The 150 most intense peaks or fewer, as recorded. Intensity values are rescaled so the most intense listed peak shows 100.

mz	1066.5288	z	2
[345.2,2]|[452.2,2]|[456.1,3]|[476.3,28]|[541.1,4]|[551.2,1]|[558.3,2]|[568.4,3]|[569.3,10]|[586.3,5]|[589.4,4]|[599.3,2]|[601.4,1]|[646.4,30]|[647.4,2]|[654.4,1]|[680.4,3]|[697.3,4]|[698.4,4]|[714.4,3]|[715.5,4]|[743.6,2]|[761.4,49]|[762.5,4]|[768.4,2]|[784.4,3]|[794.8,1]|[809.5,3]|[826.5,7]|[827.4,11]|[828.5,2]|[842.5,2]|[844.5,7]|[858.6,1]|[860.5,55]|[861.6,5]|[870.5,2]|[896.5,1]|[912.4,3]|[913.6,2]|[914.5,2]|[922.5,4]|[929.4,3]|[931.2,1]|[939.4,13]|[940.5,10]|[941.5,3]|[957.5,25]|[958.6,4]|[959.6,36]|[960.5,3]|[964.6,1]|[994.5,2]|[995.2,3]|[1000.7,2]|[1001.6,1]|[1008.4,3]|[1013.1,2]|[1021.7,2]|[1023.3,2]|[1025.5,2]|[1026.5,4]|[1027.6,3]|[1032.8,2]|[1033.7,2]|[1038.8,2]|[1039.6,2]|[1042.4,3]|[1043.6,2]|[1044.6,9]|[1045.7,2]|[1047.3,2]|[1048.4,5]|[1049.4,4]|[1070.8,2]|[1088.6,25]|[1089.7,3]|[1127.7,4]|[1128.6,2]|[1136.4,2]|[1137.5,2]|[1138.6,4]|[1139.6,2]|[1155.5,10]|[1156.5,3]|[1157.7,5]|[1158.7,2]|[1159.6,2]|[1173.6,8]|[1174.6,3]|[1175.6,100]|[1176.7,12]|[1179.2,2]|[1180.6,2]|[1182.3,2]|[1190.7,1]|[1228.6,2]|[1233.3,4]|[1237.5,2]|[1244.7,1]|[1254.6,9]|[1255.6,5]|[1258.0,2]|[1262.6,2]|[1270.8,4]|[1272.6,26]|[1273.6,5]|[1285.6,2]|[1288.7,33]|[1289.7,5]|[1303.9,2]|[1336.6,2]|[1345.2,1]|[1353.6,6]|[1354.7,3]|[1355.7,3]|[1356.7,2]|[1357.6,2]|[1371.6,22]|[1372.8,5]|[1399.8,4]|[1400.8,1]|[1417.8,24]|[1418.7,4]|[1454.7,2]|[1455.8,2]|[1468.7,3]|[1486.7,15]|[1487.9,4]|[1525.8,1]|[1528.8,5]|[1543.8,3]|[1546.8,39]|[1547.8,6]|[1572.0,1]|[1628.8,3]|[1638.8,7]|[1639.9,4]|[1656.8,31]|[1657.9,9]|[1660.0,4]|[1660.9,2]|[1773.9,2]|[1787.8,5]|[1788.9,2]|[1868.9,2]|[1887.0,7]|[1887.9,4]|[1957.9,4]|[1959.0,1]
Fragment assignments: 345.2 y3 +VAR | 476.3 y4 +M | 589.4 y5 +I | 646.4 y6 +G | 761.4 y7 +D | 860.5 y8 +V | 959.6 y9 +V | 1088.6 y10 +E | 1175.6 y11 +S | 1288.7 y12 +I | 1417.8 y13 +E | 1546.8 y14 +E | 1660.0 y15 +I | 586.3 b6 | 715.5 b7 +E | 844.5 b8 +E | 957.5 b9 +I | 1044.6 b10 +S | 1173.6 b11 +E | 1272.6 b12 +V | 1371.6 b13 +V | 1486.7 b14 +D | 1543.8 b15 +G | 1656.8 b16 +I | 1787.8 b17 +M | 1887.0 b18 +V | 1957.9 b19 +A | 1157.7 y11-H2O | 1270.8 y12-H2O | 1399.8 y13-H2O | 1528.8 y14-H2O | 456.1 b5-NH3 | 568.4 b6-H2O | 569.3 b6-NH3 | 697.3 b7-H2O | 698.4 b7-NH3 | 826.5 b8-H2O | 827.4 b8-NH3 | 939.4 b9-H2O | 1026.5 b10-H2O | 1155.5 b11-H2O | 1254.6 b12-H2O | 1353.6 b13-H2O | 1468.7 b14-H2O | 1638.8 b16-H2O | 929.4 a9 | 1628.8 a16 | 647.4 y6+i | 762.5 y7+i | 828.5 b8-NH3+i | 861.6 y8+i | 958.6 b9+i | 960.5 y9+i | 1045.7 b10+i | 1089.7 y10+i | 1158.7 y11-H2O+i | 1174.6 b11+i | 1176.7 y11+i | 1273.6 b12+i | 1289.7 y12+i | 1372.8 b13+i | 1418.7 y13+i | 1487.9 b14+i | 1547.8 y14+i | 1657.9 b16+i | 1660.9 y15+i | 1788.9 b17+i | 1887.9 b18+i | 1959.0 b19+i
Proposed sequence: SGVDNIEEISEVVDGIMVAR (firm)
PTMs: none
Formula: C89H150N24O34S
Calculated mass: 2131.0467 Da
Precursor mass error: -1.7 ppm
Explained intensity: 81%
Bond coverage: 15 of 19
Organism: Butyrivibrio fibrisolvens

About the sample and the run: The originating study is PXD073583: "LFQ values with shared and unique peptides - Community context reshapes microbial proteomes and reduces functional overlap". Experimental condition: medium: YCFA medium. The proteins underwent trypsin digestion. MS2 fragmentation method: CID. The fragment scans are low resolution (about ±0.5 m/z).